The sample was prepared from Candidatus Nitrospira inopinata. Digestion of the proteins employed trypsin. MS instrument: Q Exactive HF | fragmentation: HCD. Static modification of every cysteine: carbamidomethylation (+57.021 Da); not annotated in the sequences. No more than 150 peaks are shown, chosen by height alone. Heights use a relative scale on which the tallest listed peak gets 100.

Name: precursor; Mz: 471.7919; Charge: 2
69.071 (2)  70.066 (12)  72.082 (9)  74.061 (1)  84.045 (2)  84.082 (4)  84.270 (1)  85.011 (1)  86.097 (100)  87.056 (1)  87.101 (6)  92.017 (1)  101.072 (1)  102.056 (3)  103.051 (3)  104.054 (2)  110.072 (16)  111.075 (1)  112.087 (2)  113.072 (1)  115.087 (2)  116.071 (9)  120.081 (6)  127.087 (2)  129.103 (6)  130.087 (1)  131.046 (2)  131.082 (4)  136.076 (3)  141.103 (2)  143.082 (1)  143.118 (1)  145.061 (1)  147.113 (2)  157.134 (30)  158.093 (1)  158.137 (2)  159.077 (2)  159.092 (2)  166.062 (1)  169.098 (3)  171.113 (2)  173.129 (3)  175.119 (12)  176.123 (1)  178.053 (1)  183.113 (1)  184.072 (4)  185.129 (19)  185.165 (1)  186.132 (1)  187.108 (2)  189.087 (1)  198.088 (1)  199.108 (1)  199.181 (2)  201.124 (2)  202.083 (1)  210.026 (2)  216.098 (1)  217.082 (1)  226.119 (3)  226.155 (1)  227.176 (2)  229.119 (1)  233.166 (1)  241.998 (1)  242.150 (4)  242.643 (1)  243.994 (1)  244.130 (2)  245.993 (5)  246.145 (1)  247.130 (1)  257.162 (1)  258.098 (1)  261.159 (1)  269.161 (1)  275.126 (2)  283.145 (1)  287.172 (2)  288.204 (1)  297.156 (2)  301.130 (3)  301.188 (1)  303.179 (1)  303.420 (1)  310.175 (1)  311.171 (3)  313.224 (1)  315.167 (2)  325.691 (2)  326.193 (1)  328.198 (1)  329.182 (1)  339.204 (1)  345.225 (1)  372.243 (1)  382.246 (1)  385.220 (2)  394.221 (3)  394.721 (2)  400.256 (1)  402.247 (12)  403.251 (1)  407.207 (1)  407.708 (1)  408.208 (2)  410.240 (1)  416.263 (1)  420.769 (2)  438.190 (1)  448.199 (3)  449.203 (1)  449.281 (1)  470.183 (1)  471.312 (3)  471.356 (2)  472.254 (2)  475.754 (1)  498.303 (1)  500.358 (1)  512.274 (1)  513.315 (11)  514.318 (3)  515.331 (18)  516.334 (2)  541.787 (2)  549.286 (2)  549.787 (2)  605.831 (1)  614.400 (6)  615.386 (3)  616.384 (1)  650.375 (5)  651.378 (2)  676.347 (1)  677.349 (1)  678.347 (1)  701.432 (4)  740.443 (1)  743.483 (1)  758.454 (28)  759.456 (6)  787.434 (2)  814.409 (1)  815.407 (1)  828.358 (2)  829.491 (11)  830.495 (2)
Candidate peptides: {"LAGSVIGGIR": "99%"}
Elemental formula: C41H75N13O12
Backbone bonds with an ion: 9 of 9
Organism: Candidatus Nitrospira
Neutral mass: 941.569 Da
Residues whose order the peaks leave open: none
Identified fragments: 72.082 imm V, 86.097 imm L/I, 87.101 imm L/I M+1, 112.087 imm R-NH3, 143.118 internal-IG-CO, 145.061 internal-GS, 157.134 a2, 158.093 y1-NH3, 158.137 a2 M+1, 169.098 internal-SV-H2O, 171.113 internal-IG, 175.119 y1, 176.123 y1 M+1, 185.129 b2, 186.132 b2 M+1, 187.108 internal-SV, 198.088 internal-AGS-H2O, 216.098 internal-AGS, 226.119 internal-GSV-H2O, 242.150 b3, 244.130 internal-GSV, 288.204 y2, 301.188 a4, 311.171 b4-H2O, 315.167 internal-AGSV, 328.198 y3-NH3, 329.182 b4, 345.225 y3, 385.220 y4-NH3, 402.247 y4, 403.251 y4 M+1, 410.240 b5-H2O, 498.303 y5-NH3, 515.331 y5, 516.334 y5 M+1, 614.400 y6, 701.432 y7, 740.443 y8-H2O, 758.454 y8, 759.456 y8 M+1, 829.491 y9, 830.495 y9 M+1